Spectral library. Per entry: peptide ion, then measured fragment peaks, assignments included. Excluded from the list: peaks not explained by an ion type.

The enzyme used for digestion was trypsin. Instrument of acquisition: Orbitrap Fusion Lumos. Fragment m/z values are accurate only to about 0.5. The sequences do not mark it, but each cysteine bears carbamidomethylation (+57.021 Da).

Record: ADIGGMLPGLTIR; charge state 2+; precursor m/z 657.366
104.03 0.07 Imm-M
159.01 0.07 a2
175.16 0.38 y1
187.06 0.20 b2
328.78 0.12 y6^2
385.23 0.09 y7^2
389.19 0.10 y3
414.17 0.19 b5
502.45 0.08 y4
517.12 0.08 a6
527.14 0.10 b6-H2O
545.21 0.17 b6
559.37 0.16 y5
630.29 0.06 a7
751.35 0.05 y7-H2O
769.35 1.00 y7
900.44 0.26 y8
957.43 0.40 y9
1014.51 0.26 y10
Probability: 0.99